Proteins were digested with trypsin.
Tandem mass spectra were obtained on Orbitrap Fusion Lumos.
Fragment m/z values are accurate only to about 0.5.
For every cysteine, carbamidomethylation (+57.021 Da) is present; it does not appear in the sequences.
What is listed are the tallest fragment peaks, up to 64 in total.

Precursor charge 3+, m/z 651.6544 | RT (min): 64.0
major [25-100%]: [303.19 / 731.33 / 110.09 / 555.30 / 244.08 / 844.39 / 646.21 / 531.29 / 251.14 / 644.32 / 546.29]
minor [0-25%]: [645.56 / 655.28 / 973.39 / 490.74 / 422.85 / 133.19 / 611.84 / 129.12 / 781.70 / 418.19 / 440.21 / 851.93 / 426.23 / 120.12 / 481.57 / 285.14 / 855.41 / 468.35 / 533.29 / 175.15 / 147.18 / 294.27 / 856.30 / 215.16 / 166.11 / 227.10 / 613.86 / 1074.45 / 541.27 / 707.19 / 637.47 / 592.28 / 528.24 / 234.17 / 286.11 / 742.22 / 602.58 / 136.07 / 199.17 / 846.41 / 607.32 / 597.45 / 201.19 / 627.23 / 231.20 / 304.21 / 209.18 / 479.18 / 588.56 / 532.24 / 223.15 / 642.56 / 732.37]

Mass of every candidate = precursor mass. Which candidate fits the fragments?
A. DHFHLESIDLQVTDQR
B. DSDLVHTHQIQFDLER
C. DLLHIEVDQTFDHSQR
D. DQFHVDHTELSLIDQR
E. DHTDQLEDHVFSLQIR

Candidate D, DQFHVDHTELSLIDQR. b and y ions with a match: 4 for A, 6 for B, 7 for C, 22 for D and 3 for E.

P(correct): 99%
Fragment ions: 110.09 -> immonium H, 120.12 -> immonium F, 175.15 -> y1, 244.08 -> b2, 285.14 -> y2-H2O, 303.19 -> y2, 418.19 -> y3, 422.85 -> y7 2+, 440.21 -> b7 2+, 490.74 -> b8 2+, 528.24 -> b4, 531.29 -> y4, 532.24 -> y4 isotope, 546.29 -> b9-H2O 2+, 555.30 -> b9 2+, 611.84 -> b10 2+, 627.23 -> b5, 644.32 -> y5, 731.33 -> y6, 732.37 -> y6 isotope, 742.22 -> b6, 844.39 -> y7, 855.41 -> y14 2+, 1074.45 -> y9